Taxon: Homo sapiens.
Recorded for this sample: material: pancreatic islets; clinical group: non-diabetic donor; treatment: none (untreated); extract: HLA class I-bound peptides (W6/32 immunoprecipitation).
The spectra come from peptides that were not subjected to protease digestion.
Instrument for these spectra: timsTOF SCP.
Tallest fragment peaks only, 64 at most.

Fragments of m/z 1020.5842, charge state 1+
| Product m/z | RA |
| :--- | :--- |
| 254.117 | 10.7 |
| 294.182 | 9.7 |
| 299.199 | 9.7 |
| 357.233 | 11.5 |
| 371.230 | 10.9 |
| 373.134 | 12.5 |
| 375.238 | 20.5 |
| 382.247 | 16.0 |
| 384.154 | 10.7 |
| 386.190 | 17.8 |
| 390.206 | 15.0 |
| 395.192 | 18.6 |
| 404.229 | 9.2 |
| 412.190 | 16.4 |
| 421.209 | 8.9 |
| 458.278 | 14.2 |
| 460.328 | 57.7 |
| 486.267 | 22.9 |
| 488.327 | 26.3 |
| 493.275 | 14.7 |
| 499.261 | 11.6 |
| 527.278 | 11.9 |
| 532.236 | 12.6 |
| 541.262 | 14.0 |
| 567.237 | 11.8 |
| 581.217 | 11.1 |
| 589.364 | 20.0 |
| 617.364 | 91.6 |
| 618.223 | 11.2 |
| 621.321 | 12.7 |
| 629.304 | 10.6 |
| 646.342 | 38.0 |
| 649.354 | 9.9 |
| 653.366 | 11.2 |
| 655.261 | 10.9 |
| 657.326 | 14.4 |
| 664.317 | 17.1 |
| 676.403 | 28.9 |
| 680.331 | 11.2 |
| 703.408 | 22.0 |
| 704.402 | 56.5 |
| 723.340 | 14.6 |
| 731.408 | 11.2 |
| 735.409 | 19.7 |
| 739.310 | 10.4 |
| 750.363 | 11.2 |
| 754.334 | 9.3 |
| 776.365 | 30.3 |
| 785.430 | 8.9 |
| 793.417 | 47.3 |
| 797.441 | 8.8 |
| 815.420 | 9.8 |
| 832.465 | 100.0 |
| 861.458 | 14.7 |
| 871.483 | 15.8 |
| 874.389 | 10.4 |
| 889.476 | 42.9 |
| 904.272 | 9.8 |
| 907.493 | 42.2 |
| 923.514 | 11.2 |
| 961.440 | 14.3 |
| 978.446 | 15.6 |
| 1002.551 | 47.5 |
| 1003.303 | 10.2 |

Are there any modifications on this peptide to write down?
No reportable modification.

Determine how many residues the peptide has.
The peptide is 9 residues long.

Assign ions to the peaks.
832.465: b(7), 617.364: b(5), 460.328: a(4), 704.402: b(6), 1002.551: parent-H2O, 793.417: y(7), 889.476: b(8), 646.342: y(6), 776.365: y(7)-NH3, 676.403: a(6), 488.327: b(4), 375.238: b(3), 871.483: b(8)-H2O, 390.206: internal FLE, 629.304: y(6)-NH3, 815.420: b(7)-NH3

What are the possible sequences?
{"KVFLESQGI": 0.99}

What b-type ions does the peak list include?
b3, b4, b5, b6, b7 and b8.

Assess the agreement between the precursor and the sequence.
theoretical_mz=1020.5724; error=+11.5 ppm.